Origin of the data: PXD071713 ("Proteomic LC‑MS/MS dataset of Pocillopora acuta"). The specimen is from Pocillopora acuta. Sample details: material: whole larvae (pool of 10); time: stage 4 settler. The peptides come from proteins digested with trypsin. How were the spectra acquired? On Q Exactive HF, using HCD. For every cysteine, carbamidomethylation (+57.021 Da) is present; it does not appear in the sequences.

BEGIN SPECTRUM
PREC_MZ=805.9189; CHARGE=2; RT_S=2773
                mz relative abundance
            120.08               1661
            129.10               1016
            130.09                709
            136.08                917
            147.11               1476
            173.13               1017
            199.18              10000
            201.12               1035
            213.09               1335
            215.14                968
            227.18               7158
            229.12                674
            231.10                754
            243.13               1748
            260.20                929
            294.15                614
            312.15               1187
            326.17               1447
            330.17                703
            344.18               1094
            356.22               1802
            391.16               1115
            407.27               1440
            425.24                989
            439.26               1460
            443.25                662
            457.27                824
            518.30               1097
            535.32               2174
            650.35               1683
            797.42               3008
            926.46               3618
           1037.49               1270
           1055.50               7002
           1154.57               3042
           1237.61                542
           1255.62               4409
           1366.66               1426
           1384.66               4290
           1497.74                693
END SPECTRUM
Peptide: ILETVEEFDQFLK
Conf.: almost certain, 99%
Mods: none
Calculated monoisotopic mass: 1609.8239 Da
Precursor error: -0.4 ppm
Share of listed intensity explained: 97%
Protein match: Thioredoxin domain-containing protein (pdam_00006148, A0A3M6TDS3)
Location: 3-15
Observed mass: 1609.823 Da
Peak identities: 147.11 -> y1, 260.20 -> y2, 407.27 -> y3, 535.32 -> y4, 650.35 -> y5, 797.42 -> y6, 926.46 -> y7, 1055.50 -> y8, 1154.57 -> y9, 1255.62 -> y10, 1384.66 -> y11, 1497.74 -> y12, 227.18 -> b2, 356.22 -> b3, 457.27 -> b4, 129.10 -> y1-H2O, 130.09 -> y1-NH3, 518.30 -> y4-NH3, 1037.49 -> y8-H2O, 1237.61 -> y10-H2O, 1366.66 -> y11-H2O, 439.26 -> b4-H2O, 199.18 -> a2, 173.13 -> internal TV-CO, 201.12 -> internal TV, 213.09 -> internal ET-H2O, 215.14 -> internal LE-CO, 229.12 -> internal VE, 231.10 -> internal ET, 243.13 -> internal LE, 312.15 -> internal ETV-H2O, 326.17 -> internal LET-H2O, 330.17 -> internal ETV, 344.18 -> internal LET, 391.16 -> internal FDQ, 443.25 -> internal LETV, 120.08 -> immonium F